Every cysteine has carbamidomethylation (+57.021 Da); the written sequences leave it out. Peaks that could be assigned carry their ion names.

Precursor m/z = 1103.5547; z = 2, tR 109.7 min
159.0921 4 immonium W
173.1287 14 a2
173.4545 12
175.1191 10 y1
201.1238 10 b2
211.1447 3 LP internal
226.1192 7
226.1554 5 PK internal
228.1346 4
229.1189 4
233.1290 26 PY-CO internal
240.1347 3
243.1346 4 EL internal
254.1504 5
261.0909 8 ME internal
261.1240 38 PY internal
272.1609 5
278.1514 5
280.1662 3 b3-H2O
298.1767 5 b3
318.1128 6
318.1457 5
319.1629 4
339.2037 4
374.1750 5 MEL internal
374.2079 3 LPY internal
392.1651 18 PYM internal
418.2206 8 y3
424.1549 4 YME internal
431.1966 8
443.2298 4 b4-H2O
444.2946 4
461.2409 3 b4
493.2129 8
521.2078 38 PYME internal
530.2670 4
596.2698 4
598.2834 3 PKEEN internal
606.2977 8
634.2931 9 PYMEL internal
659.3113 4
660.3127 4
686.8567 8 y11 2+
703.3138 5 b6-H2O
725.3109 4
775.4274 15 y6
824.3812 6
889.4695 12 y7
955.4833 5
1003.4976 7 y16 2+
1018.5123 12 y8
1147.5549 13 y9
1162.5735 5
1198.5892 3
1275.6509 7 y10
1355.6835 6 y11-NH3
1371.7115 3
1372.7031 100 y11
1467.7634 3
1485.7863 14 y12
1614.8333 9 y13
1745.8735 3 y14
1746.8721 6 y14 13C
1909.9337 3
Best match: SLPYMELPKEENPFLGWR
Est. probability: 99%
Formula: C103H152N24O28S; Mass error: +0.9 ppm; Explained intensity: 76%; Precursor neutral mass: 2205.095 Da; Stretches of unproven order: S1-L2, P13-L15, G16-W17

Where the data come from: Biological source: Fusobacterium nucleatum subsp. nucleatum ATCC 23726. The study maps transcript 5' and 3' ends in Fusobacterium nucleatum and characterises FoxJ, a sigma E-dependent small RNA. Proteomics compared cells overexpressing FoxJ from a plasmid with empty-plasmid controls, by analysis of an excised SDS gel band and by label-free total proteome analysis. Sample conditions: strain: ATCC 23726; material: cells; genome: NZ_CP028109.1. Cleavage enzyme: trypsin. Spectra from Orbitrap Fusion, fragmentation method HCD.